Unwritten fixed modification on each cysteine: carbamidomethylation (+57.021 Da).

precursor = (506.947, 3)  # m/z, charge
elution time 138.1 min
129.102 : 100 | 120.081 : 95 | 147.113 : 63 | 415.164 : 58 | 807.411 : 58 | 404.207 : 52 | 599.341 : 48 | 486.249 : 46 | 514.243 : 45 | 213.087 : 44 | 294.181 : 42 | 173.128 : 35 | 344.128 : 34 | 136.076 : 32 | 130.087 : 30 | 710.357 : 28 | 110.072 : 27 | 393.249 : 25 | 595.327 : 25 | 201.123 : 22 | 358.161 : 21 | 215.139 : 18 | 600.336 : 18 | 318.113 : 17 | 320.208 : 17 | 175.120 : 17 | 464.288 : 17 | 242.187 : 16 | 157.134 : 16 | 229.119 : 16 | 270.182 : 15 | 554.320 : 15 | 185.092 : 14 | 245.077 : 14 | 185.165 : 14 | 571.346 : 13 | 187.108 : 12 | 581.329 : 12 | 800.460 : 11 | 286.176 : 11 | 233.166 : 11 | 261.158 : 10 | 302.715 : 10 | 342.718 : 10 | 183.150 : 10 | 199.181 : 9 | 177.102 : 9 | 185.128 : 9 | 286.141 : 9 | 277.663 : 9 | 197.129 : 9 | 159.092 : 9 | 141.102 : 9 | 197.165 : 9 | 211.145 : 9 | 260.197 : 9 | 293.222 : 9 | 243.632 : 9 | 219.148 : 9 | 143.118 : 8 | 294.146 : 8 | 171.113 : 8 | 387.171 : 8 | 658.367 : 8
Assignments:
147.113 y1
294.181 y2
393.249 y3
197.129 y3^2
464.288 y4
595.327 y5
710.357 y6
807.411 y7
404.207 y7^2
242.187 b2
486.249 b4
243.632 b4^2
599.341 b5
129.102 y1-18
130.087 y1-17
581.329 b5-18
571.346 a5
143.118 AV-28 internal
171.113 AV internal
183.150 LP-28 internal
185.092 PD-28 internal
201.123 DL-28 internal
211.145 LP internal
213.087 PD internal
229.119 DL internal
245.077 ED internal
318.113 DMA internal
344.128 PDM internal
358.161 EDL internal
415.164 PDMA internal
120.081 Imm-F
Putative IDs:
* LKEDLLPDMAVFK: 0.99
Calculated mass: 1517.8164 Da
Intensity explained: 67%
Bond coverage: 10 of 12
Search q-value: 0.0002
Protein's organism: Caenorhabditis elegans
Observed mass: 1517.819 Da

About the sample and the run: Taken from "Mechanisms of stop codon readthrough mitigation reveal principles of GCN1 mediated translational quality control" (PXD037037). The study's record names Caenorhabditis elegans and Homo sapiens. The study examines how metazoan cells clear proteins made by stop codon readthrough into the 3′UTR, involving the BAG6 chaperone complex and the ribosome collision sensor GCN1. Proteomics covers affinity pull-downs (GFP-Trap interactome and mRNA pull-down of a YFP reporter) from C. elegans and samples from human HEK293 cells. Enzymatic digestion was performed using trypsin. The fragmentation method was HCD, and the measurements were made on Q Exactive HF.